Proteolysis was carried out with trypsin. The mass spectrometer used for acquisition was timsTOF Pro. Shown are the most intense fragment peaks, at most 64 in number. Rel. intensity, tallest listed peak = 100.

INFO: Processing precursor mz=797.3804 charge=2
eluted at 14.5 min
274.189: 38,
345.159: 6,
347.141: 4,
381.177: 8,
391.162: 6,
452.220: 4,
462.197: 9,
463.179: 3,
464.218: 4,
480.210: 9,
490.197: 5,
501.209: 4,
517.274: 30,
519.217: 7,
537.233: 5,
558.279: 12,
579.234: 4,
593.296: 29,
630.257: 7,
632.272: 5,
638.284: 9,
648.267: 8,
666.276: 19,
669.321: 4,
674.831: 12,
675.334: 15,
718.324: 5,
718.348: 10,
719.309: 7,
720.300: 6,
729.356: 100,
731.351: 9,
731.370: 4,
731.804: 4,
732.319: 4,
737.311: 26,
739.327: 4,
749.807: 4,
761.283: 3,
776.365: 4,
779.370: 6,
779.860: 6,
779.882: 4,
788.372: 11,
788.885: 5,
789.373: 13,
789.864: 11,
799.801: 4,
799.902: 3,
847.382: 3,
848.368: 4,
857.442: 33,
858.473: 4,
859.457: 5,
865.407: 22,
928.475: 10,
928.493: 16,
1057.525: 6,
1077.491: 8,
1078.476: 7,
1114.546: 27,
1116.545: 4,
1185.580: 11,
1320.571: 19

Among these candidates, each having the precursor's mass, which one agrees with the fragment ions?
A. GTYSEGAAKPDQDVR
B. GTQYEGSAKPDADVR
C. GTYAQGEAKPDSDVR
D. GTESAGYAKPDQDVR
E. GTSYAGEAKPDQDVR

E.

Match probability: 99%
Assignments: 274.19 [y2], 391.16 [b4-H2O], 462.20 [b5-H2O], 480.21 [b5], 517.27 [y4], 519.22 [b6-H2O], 537.23 [b6], 593.30 [y11++], 638.28 [a7], 648.27 [b7-H2O], 666.28 [b7], 674.83 [y12++], 675.33 [y12++ isotope], 718.35 [y13++], 719.31 [b8-H2O], 729.36 [y6], 737.31 [b8], 788.37 [prec-H2O++], 848.37 [b9-NH3], 857.44 [y7], 865.41 [b9], 928.49 [y8], 1057.53 [y9], 1077.49 [b11], 1114.55 [y10], 1185.58 [y11], 1320.57 [b13]